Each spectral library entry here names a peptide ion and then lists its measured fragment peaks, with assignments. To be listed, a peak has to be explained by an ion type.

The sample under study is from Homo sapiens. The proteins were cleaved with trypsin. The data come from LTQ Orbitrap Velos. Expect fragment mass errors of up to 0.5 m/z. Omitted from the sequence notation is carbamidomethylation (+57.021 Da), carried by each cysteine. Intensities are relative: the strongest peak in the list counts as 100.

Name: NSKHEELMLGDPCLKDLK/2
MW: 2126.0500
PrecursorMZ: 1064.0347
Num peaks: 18
596.31 9 b5+
838.49 6 b7+
855.35 10 y7-H2O+
873.45 100 y7+
874.52 27 y7+ iso1
899.46 21 y15++
934.60 32 b16++
951.48 8 b8-H2O+
969.34 25 b8+
970.36 13 b8+ iso1
1045.42 14 y9+
1139.29 16 b10+
1140.54 6 y10-H2O+
1236.45 13 b11-H2O+
1237.51 22 b11-NH3+
1254.56 94 b11+
1255.51 44 b11+ iso1
1624.71 9 b14+
ID confidence: near certain

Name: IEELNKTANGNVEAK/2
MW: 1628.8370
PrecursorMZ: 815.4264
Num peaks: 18
372.16 19 b3+
485.23 15 b4+
582.26 14 b5-NH3+
617.22 14 y6+
694.24 81 y13++
710.42 51 b6-NH3+
727.13 18 b6+
731.26 49 y7+
802.41 53 y8+
803.33 18 y8+ iso1
899.40 17 b8+
903.33 100 y9+
904.24 49 y9+ iso1
1031.36 58 y10+
1145.41 46 y11+
1146.60 27 y11+ iso1
1412.42 37 b13+
1413.60 24 b13+ iso1
ID confidence: near certain

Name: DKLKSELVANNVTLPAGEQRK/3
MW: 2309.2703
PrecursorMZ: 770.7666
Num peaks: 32
339.24 10 b3-H2O+
393.29 17 y7++
431.24 8 y3+
485.30 8 b4+
606.72 10 y11++ or b11++
617.33 6 y5+
647.55 7 b12-H2O++
656.60 14 b12++
663.90 9 y12++
688.47 10 y6+
690.01 11 y19+++
698.10 9 b13-H2O++
699.70 19 y13++
706.92 7 b13++
732.65 100 y20+++
748.80 12 y14++
754.43 39 b14-H2O++
785.42 27 y7+
786.39 8 y7+ iso1
805.38 14 y15++
814.53 9 b7+
870.14 22 y16++
898.54 16 y8+
899.56 5 y8+ iso1
913.69 81 y17++ or b8+
977.65 46 y18++
982.56 5 y9-NH3+
984.47 8 b9+
999.46 42 y9+
1000.43 16 y9+ iso1
1034.28 42 y19++
1525.76 9 b14+
ID confidence: near certain